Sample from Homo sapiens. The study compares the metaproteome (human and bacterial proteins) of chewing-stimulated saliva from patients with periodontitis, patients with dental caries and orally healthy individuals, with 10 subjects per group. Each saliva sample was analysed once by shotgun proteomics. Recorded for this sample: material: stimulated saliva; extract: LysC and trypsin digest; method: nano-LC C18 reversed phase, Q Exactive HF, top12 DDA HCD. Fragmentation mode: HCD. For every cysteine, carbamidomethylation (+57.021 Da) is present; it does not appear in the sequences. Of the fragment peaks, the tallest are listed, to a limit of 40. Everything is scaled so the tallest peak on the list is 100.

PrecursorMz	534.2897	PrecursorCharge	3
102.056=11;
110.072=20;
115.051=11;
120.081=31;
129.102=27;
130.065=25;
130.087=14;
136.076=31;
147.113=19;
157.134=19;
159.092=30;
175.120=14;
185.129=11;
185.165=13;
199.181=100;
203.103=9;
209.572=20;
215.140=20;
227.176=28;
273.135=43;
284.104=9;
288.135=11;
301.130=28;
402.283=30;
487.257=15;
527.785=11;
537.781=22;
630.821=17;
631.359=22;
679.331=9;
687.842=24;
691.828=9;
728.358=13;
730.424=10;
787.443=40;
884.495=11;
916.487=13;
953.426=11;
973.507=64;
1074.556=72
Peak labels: y1 +K at 147.11, y3 +VR at 402.28, y5 +ND at 631.36, y6 +V at 730.42, y7 +G at 787.44, y8 +E at 916.49, y9 +G at 973.51, y9^2+ at 487.26, y10 +T at 1074.56, y10^2+ at 537.78, y11^2+ +W at 630.82, y12^2+ +N at 687.84, b2 +LI at 227.18, y1-18 at 129.10, y1-17 at 130.09, y12-17^2+ at 679.33, a2 at 199.18, NW-28 internal at 273.14, WT internal at 288.14, NW internal at 301.13, imm(E) at 102.06, imm(W) at 159.09
Top candidate: LINWTGEGVNDVRK - 99%
Mods: none
Share of listed intensity explained: 69%
Order not shown by the fragments: N10-D11, V12-R13